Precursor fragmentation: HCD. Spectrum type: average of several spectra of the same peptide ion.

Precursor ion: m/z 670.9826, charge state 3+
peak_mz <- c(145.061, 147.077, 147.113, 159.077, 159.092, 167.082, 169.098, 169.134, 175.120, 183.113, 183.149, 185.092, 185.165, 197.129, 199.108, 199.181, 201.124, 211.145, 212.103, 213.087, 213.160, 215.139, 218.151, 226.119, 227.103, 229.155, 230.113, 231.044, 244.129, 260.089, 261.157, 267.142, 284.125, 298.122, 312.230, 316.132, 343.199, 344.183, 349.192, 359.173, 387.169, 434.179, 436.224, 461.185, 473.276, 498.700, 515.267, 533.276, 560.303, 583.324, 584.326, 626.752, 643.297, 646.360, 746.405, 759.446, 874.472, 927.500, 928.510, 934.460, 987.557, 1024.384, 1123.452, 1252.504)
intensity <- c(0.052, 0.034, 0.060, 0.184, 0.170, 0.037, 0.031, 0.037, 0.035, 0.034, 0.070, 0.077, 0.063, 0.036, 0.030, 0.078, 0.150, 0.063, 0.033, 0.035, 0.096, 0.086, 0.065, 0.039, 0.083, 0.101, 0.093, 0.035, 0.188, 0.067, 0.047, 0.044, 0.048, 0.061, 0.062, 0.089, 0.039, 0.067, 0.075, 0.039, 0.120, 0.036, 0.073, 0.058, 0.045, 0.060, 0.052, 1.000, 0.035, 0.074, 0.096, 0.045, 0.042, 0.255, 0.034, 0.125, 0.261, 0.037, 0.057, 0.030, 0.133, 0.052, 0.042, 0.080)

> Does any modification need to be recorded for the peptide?
Yes, the peptide carries glutathionylation on C5.

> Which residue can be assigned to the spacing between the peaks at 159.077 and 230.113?
The gap is 71.036, which matches alanine (A), residue mass 71.037.

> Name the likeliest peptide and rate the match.
TGAWC[+305.0682]SLLDIIPSMAK
Assignment confidence: secure

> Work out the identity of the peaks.
533.28 y5, 874.47 y8, 646.36 y6, 159.08 b2, 159.09 Imm-W, 201.12 y2-NH3, 987.56 y9, 759.45 y7, 387.17 int(PSMA), 230.11 b3, 316.13 int(PSM), 1252.50 b9, 185.09 int(PS), 349.19 y3, 436.22 y4, 183.15 int(IP-CO), 218.15 y2, 211.15 int(IP), 298.12 int(PSM-H2O), 147.11 y1, 1024.38 b7, 515.27 y5-H2O, 267.14 y5++, 167.08 int(PS-H2O), 212.10 b3-H2O

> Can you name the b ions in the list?
b2, b3, b7 and b9.

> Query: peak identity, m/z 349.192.
Assignment for m/z 349.192: y3, i.e. the last 3 residues (MAK), charge 1+.